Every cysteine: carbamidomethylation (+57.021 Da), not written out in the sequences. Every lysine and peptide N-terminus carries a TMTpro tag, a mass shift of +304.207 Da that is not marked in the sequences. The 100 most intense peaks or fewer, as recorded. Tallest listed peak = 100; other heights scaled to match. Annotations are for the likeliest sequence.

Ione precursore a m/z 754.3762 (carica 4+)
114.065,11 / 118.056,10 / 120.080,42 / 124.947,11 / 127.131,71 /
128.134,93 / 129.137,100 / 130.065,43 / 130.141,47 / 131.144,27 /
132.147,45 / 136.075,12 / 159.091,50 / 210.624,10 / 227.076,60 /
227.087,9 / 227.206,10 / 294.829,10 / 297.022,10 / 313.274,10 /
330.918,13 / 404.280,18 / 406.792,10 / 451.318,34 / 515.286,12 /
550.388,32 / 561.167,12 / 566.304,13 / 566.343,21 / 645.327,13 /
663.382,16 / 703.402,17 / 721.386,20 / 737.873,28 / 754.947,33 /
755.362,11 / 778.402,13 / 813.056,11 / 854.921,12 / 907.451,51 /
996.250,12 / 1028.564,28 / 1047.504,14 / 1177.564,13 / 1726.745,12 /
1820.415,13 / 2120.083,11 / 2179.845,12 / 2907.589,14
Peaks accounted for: 451.318: y1 +K; 566.343: y2 +D; 703.402: y3 +H; 1028.564: y6 +PDL; 645.327: y8++ +TC; 404.280: b1 +V; 721.386: b4 +MEG; 778.402: b5 +G; 907.451: b6 +E; 120.080: immonium F; 159.091: immonium W; 127.131: reporter; 128.134: reporter; 129.137: reporter; 130.141: reporter; 131.144: reporter; 132.147: reporter
ID: VMEGGEWTLFSPSTCPDLHDK
Certainty: fairly high
Other contenders: none in contention
PTMs: only the fixed ones
Formula: C121[13C]14H206N28[15N]4O41S2
Calculated mass: 3013.4811 Da
Intensity explained: 57%
Backbone bonds with an ion: 9 of 20
Residues the ladder does not order: M2-G4, W7-S13, T14-C15, P16-L18

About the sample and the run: Cleavage enzyme: trypsin. Instrument | Orbitrap Exploris 480. The peak lists were processed by MaxQuant, which moves fragments of known charge to their 1+ m/z.